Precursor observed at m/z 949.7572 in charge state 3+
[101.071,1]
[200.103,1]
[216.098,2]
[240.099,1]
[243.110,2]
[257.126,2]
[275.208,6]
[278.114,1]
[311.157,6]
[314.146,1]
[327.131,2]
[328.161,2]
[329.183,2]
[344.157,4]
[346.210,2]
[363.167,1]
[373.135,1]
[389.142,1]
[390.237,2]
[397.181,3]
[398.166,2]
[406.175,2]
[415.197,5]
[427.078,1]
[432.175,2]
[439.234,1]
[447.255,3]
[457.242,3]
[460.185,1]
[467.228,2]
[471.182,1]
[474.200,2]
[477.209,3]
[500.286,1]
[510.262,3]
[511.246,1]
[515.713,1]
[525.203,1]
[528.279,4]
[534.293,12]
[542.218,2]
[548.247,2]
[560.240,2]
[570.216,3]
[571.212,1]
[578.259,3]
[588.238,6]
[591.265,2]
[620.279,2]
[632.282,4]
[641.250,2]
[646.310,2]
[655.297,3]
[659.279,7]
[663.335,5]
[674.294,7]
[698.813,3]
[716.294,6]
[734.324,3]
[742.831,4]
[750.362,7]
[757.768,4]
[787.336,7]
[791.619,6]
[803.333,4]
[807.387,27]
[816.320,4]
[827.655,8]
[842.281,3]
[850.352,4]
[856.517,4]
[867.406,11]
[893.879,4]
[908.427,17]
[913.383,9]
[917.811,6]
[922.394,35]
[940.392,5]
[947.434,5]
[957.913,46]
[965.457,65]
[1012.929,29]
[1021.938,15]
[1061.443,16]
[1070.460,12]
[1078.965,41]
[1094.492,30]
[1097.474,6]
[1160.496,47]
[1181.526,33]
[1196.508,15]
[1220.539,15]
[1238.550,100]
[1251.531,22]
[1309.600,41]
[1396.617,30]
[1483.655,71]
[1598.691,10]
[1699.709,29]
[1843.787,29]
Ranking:
1) ISQQAYNQAGSTDSSAGSEGTGSESGDKK (prob. 99%)
Molecular formula: C112H179N35O52
Bonds covered: 25 of 28
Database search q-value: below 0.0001
From protein: Heat shock protein (BN1205_000570, B6KHU4)
Location: 698-726
Taxon: Toxoplasma gondii
Neutral mass: 2846.250 Da
Marked peaks:
y2 +KK: 275.208
y3 +D: 390.237
y4 +G: 447.255
y5 +S: 534.293
y6 +E: 663.335
y7 +S: 750.362
y8 +G: 807.387
y9 +T: 908.427
y10 +G: 965.457
y11 +E: 1094.492
y12 +S: 1181.526
y12^2: 591.265
y13 +G: 1238.550
y14 +A: 1309.600
y14^2: 655.297
y15 +S: 1396.617
y15^2: 698.813
y16 +S: 1483.655
y17 +D: 1598.691
y18 +T: 1699.709
y19^2 +S: 893.879
y20 +G: 1843.787
y20^2: 922.394
y21^2 +A: 957.913
y22^2 +Q: 1021.938
y23^2 +N: 1078.965
y24^2 +Y: 1160.496
b3 +ISQ: 329.183
b4 +Q: 457.242
b5 +A: 528.279
y6-NH3: 646.310
y10-H2O: 947.434
y13-H2O: 1220.539
y20-H2O^2: 913.383
y22-H2O^2: 1012.929
y23-NH3^2: 1070.460
y26-NH3^2: 1251.531
b4-H2O: 439.234
b5-H2O: 510.262
b5-NH3: 511.246
a5: 500.286
internal QA: 200.103
internal SQ: 216.098
internal NQ: 243.110
internal QQ: 257.126
internal YN: 278.114
internal NQA: 314.146
internal QQA: 328.161
internal SQQ: 344.157
internal QAY: 363.167
internal YNQ: 406.175
internal SQQA: 415.197
internal QAYN: 477.209
Q immonium: 101.071

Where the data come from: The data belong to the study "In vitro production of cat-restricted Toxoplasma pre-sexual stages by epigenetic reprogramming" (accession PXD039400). Species in the dataset: Homo sapiens and Toxoplasma gondii RH. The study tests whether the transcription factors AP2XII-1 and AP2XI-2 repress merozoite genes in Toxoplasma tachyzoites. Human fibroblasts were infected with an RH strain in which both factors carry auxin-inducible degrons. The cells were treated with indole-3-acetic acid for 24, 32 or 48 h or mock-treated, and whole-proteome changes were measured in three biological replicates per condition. Sample conditions: strain: RH AP2XII-1 mAID / AP2XI-2 mAID; material: infected human foreskin fibroblast cells; genotype: AP2XII-1 and AP2XI-2 conditional double knockdown (auxin-inducible degron); treatment: indole-3-acetic acid (AP2 depletion); time: 48 h; medium: DMEM with 10% fetal bovine serum. Proteins were proteolysed with trypsin. For these measurements the instrument was Q Exactive HF.